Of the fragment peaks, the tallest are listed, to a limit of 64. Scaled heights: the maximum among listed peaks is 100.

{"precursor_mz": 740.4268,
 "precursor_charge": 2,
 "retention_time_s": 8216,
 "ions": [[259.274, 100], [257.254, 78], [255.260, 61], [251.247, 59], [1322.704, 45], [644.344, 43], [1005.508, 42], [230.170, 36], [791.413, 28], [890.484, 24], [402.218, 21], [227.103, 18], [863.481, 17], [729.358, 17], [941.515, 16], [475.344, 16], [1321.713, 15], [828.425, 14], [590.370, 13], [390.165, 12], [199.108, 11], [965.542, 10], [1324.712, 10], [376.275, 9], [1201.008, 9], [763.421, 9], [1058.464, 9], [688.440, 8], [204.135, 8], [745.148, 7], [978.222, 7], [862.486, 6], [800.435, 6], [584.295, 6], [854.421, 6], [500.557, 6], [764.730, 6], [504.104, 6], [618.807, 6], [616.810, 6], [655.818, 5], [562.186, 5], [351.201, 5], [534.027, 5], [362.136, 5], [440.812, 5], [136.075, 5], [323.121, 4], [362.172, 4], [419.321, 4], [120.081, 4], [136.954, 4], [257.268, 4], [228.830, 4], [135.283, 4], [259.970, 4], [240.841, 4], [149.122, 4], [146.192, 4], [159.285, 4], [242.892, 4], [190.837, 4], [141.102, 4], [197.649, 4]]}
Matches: {"[TMT6plex]-GDIEFVDVK[TMT6plex]": 0.99}
Chemical formula: C62[13C]8H112N12[15N]2O20
Monoisotopic mass: 1478.8386 Da
Matched intensity: 29%
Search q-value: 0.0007
Source protein: Neuronal cell adhesion molecule (MGAL_10B030558, A0A8B6CI58)
Species: Mytilus galloprovincialis
Observed mass: 1478.839 Da
Residues the ladder does not order: G1-D2
Ion assignments:
376.275	y1
475.344	y2
590.370	y3
965.542	y6
402.218	b2
644.344	b4
791.413	b5
890.484	b6
1005.508	b7
763.421	a5
862.486	a6
362.172	internal-FVD
120.081	immonium F
230.170	intact tag

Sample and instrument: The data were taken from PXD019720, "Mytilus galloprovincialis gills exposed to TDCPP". Species of origin: Mytilus galloprovincialis. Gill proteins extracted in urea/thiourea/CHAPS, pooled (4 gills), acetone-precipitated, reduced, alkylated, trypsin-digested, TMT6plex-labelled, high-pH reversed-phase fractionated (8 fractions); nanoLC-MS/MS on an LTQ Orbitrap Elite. Sample conditions: run type: fraction series; material: gills; mixed conditions: control, solvent control (acetone) and TDCPP 10 µg/L at 7 and 28 days; extract: high pH reversed-phase peptide fraction; fraction: fraction 3. Digestion enzyme: trypsin. Acquired on LTQ Orbitrap Elite.